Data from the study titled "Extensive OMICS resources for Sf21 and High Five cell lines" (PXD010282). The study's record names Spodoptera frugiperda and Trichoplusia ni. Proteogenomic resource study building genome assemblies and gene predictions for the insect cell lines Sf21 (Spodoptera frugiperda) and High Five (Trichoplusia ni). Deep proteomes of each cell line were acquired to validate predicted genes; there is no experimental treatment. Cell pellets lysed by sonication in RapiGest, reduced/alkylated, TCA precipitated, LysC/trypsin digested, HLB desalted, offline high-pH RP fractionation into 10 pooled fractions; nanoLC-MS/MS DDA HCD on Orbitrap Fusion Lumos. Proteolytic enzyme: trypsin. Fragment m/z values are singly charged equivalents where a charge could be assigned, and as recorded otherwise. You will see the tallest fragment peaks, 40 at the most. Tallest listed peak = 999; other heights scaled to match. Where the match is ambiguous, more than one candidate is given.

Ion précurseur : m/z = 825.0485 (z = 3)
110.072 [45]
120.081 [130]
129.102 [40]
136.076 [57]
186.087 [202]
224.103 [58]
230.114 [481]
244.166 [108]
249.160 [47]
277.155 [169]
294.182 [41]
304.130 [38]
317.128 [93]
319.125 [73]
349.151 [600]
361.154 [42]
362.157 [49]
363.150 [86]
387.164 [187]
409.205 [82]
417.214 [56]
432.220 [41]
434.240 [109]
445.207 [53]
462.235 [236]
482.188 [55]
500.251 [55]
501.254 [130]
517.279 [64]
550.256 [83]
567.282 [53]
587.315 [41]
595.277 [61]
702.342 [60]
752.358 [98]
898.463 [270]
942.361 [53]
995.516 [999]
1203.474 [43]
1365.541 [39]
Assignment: QSSMHTASEFDSGLPPVDQSQPK
Posterior probability: 90%
Formula: C104H161N29O39S; Theoretical neutral mass: 2472.1227 Da; Precursor mass error: +0.4 ppm; Explained intensity: 36%; Protein match: ATP-dependent RNA helicase (LOC118262835, A0A9R0CVC6); Measured neutral mass: 2472.124 Da
Marked peaks: {"y2": 244.166, "y5": 587.315, "y6": 702.342, "y8": 898.463, "y9": 995.516, "b13": 1365.541, "y1-18": 129.102, "b9-17": 942.361, "b11-18": 1203.474, "internal-PPV": 294.182, "imm H": 110.072, "imm F": 120.081}